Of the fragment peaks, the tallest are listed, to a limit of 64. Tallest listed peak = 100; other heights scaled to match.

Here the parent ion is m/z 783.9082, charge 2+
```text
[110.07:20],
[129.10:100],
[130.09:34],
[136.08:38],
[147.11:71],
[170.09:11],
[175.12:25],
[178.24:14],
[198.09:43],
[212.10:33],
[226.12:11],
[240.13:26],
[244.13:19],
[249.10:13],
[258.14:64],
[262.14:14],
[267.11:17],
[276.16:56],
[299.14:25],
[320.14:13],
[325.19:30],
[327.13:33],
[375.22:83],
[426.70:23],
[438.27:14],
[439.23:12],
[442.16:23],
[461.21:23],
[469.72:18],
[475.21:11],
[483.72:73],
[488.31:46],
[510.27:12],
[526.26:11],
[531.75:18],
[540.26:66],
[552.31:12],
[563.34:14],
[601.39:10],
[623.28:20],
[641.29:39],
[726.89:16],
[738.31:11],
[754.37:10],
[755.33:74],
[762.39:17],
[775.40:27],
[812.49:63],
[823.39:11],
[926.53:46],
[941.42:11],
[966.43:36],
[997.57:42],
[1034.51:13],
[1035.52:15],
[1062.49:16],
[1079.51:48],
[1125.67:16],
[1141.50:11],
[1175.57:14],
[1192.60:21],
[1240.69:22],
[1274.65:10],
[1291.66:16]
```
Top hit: [Delta:H(2)C(2)]-NGEDKANPNLIVEK
Certainty: very low
Alternative assignments: none in contention
Measured neutral mass: 1565.802 Da
Peak annotations: 147.11 y1 +K, 276.16 y2 +E, 375.22 y3 +V, 488.31 y4 +I, 601.39 y5 +L, 812.49 y7 +PN, 926.53 y8 +N, 997.57 y9 +A, 1125.67 y10 +K, 563.34 y10++, 1240.69 y11 +D, 198.09 b2 +[Delta:H(2)C(2)]-NG, 327.13 b3 +E, 442.16 b4 +D, 641.29 b6 +KA, 755.33 b7 +N, 426.70 b8++ +P, 966.43 b9 +N, 483.72 b9++, 1079.51 b10 +L, 540.26 b10++, 1192.60 b11 +I, 1291.66 b12 +V, 129.10 y1-H2O, 130.09 y1-NH3, 258.14 y2-H2O, 623.28 b6-H2O, 738.31 b7-NH3, 475.21 b9-NH3++, 1062.49 b10-NH3, 531.75 b10-NH3++, 1175.57 b11-NH3, 170.09 a2, 299.14 a3, 775.40 precursor-NH3++, 212.10 int(NP), 244.13 int(DK), 325.19 int(PNL), 438.27 int(PNLI), 439.23 int(NPNL)

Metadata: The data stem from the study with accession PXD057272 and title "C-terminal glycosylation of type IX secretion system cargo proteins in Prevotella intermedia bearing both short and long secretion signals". Organism: Prevotella intermedia ATCC 25611 = DSM 20706. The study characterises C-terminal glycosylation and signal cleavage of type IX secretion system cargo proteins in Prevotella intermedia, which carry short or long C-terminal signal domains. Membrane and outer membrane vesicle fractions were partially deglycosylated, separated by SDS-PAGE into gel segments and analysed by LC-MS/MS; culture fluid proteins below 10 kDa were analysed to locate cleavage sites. Sample details: strain: ATCC 25611; medium: brain-heart infusion and tryptic soy broth with hemin, vitamin K and cysteine; time: 24 h growth. The proteins had been digested by trypsin. Measured on Orbitrap Fusion Lumos.